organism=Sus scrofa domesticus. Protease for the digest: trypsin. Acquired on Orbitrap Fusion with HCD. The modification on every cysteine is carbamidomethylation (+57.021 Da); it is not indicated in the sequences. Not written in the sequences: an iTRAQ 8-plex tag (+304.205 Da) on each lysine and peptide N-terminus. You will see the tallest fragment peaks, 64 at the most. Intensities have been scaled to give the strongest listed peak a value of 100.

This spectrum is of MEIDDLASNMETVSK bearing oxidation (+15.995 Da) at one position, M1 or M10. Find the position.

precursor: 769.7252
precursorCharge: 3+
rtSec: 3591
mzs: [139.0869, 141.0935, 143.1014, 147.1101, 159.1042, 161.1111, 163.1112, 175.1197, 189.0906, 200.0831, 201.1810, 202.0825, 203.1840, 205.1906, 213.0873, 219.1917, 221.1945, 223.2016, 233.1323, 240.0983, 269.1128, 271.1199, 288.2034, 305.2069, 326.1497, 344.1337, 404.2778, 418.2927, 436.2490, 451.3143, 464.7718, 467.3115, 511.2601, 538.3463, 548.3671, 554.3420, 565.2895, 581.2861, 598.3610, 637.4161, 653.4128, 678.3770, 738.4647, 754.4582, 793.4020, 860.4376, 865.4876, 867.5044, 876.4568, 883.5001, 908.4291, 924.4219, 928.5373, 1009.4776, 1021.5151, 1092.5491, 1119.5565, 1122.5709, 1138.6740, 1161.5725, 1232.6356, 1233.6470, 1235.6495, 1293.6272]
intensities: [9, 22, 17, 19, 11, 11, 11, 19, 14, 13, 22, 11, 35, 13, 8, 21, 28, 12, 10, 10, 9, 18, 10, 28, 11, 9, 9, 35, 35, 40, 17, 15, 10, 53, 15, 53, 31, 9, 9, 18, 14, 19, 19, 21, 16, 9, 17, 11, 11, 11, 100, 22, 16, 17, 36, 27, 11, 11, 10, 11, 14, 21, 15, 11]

When tested against b1 at 436.2490, b5 at 908.4291 and b6 at 1021.5151, the placement at M10 holds and the placement at M1 does not. The position is M10, as in MEIDDLASNM(+15.99)ETVSK.

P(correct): 99%
Explained peaks: {"y1": 451.3143, "y2": 538.3463, "y3": 637.4161, "y4": 738.4647, "y5": 867.5044, "b1": 436.2490, "b2": 565.2895, "b3": 678.3770, "b4": 793.4020, "b5": 908.4291, "b6": 1021.5151, "b7": 1092.5491, "b9": 1293.6272, "b8-H2O": 1161.5725}